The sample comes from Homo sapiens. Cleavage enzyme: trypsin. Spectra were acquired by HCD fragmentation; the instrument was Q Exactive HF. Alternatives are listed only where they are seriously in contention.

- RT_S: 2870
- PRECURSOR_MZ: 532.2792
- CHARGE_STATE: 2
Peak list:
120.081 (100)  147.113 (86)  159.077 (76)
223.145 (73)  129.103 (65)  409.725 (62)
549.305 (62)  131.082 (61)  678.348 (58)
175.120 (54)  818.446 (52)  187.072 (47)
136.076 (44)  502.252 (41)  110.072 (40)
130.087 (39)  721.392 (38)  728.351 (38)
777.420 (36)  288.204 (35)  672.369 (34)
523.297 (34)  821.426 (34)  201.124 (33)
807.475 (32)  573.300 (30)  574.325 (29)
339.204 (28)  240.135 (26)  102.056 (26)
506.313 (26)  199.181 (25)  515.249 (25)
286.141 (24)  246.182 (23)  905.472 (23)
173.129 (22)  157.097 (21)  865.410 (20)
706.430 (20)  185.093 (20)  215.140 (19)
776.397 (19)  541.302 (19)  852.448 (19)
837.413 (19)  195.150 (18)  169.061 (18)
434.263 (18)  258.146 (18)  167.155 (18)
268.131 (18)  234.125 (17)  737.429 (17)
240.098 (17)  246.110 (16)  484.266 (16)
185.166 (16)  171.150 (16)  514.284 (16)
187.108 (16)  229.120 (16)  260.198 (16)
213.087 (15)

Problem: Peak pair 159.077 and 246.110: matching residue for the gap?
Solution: The spacing of 87.033 matches serine (S), whose residue mass is 87.032.

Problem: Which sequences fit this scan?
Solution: SASPFNLAEK (99%)

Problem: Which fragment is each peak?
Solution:
ion	m/z
imm. E	102.056
imm. F	120.081
y1-H2O	129.103
y1-NH3	130.087
a2	131.082
y1	147.113
b2	159.077
b3	246.110
y2-H2O	258.146
y7++	409.725
y5	574.325
y6	721.392
y7	818.446
y8	905.472

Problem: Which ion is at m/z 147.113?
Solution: The ion observed at m/z 147.113 is y1. It represents the last residue (K), charge 1+.

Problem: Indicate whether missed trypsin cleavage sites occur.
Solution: There are none.